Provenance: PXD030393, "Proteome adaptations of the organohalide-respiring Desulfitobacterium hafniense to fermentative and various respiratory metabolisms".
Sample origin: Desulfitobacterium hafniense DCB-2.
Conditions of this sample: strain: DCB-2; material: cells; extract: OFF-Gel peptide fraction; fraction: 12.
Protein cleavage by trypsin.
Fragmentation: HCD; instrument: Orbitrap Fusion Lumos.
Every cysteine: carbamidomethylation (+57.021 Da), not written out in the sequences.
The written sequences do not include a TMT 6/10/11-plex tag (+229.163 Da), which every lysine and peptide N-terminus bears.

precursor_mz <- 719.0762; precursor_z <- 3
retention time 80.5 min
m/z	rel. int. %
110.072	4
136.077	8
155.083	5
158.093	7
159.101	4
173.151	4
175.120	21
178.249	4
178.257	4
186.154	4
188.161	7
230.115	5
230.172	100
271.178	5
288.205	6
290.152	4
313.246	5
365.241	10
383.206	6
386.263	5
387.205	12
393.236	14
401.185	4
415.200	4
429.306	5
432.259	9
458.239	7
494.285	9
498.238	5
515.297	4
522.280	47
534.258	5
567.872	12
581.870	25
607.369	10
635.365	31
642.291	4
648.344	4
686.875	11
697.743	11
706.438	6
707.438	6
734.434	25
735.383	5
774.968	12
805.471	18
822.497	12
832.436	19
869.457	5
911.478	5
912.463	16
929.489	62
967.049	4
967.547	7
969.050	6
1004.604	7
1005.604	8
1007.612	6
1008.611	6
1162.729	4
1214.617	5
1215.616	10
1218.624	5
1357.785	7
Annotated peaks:
m/z 175.12: y1 +R
m/z 288.21: y2 +I
m/z 432.26: y4 +GS
m/z 290.15: y5 2+ +M[Oxidation]
m/z 393.24: b1 +Y
m/z 522.28: b2 +E
m/z 635.37: b3 +I
m/z 734.43: b4 +V
m/z 805.47: b5 +A
m/z 1162.73: b6 +K
m/z 581.87: b6 2+
m/z 707.44: b9 2+ +PPG
m/z 158.09: y1-NH3
m/z 271.18: y2-NH3
m/z 515.30: y5-CH4SO
m/z 735.38: y7-CH4SO
m/z 832.44: y8-CH4SO
m/z 929.49: y9-CH4SO
m/z 1357.79: y11-CH4SO
m/z 365.24: a1
m/z 494.29: a2
m/z 607.37: a3
m/z 706.44: a4
m/z 697.74: parent-CH4SO 3+
m/z 415.20: PPGY internal
m/z 136.08: imm(Y)
m/z 230.17: tag ion
Sequences that fit:
1) YEIVAKPPGYM[Oxidation]GSIR (99%)
Molecular formula: C93[13C]8H161N21[15N]2O26S
Calculated monoisotopic mass: 2154.1913 Da
Precursor error: +7.2 ppm
Share of listed intensity explained: 66%
Cleavages seen: 11 of 14
Protein: PEGA domain-containing protein (Dhaf_4294, B8FUM9)
Position in protein: 123-137
Organism: Desulfitobacterium hafniense
Neutral mass: 2154.207 Da